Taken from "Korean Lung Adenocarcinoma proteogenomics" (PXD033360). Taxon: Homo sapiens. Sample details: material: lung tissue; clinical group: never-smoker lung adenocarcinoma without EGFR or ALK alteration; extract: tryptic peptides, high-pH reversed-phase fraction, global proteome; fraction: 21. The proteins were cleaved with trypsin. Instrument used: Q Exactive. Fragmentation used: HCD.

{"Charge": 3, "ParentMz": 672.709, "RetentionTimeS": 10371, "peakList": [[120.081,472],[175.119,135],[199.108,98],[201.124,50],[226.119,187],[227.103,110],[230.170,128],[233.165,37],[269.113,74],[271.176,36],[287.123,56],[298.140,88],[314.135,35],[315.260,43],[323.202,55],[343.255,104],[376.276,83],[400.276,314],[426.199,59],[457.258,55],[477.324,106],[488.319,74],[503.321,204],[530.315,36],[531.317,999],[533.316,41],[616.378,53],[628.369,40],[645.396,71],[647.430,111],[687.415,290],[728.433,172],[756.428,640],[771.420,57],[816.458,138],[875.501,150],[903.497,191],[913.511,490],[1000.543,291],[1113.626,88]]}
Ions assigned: 120.081 [imm F], 175.119 [y1+], 199.108 [int PE-CO], 201.124 [int LS], 226.119 [int PQ], 227.103 [int PE], 230.170 [cleaved tag], 271.176 [y2-NH3+], 298.140 [int PEA], 314.135 [int SPE], 315.260 [a1+], 343.255 [b1+], 400.276 [b2+], 426.199 [int PEAQ], 457.258 [y8++], 488.319 [y4+], 503.321 [a3+], 531.317 [b3+], 616.378 [y5+], 628.369 [b4+], 687.415 [y6+], 728.433 [a5+], 756.428 [b5+], 816.458 [y7+], 875.501 [a6+], 903.497 [b6+], 913.511 [y8+], 1000.543 [y9+], 1113.626 [y10+]
Candidates:
1) [TMT6plex]-LGMPQFLSPEAQSLLR	secure
Elemental formula: C88[13C]4H151N22[15N]O25S
Calculated mass: 2015.1077 Da
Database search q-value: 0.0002
Protein match: Ribosomal protein S6 kinase alpha-3 (RPS6KA3, P51812)
Location: 285-300
Protein's organism: Homo sapiens
Measured neutral mass: 2015.105 Da